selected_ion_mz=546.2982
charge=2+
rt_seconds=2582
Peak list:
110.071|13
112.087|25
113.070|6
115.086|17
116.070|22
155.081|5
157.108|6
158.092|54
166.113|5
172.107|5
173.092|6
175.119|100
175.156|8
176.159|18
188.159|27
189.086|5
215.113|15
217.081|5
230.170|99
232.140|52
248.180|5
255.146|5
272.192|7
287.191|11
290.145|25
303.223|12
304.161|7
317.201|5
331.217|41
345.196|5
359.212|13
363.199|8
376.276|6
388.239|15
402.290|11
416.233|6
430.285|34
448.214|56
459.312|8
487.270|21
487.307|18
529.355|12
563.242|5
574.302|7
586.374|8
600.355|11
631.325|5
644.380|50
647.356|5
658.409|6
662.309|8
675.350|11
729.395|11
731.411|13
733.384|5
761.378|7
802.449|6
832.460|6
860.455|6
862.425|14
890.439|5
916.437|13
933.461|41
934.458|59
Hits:
* [+229.1629]-TVVDSEGR | confident, 99%
PTMs: a TMT 6/10/11-plex tag on the N-terminus
Molecular formula: C42[13C]4H79N12[15N]O17
Calculated mass: 1090.5821 Da
Mass error: -0.3 ppm
Bonds covered: 7 of 7
Order not shown by the fragments: none
Fragment matches:
112.087 imm. R-NH3
157.108 y_1-H2O+
158.092 y_1-NH3+
175.119 y_1+
189.086 int SE-CO
215.113 y_2-NH3+
217.081 int SE
230.170 intact tag
232.140 y_2+
303.223 a_1+
331.217 b_1+
402.290 a_2+
430.285 b_2+
448.214 y_4+
529.355 b_3+
563.242 y_5+
644.380 b_4+
662.309 y_6+
731.411 b_5+
761.378 y_7+
832.460 a_6+
860.455 b_6+

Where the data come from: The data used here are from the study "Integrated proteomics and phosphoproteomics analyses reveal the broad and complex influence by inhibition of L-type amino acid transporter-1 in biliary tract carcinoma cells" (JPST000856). The biological material was derived from Homo sapiens. Recorded for this sample: strain: KKU-213; material: biliary tract cancer cells; extract: whole proteome. Proteolysis: trypsin. The mass spectrometer used for acquisition was Q Exactive.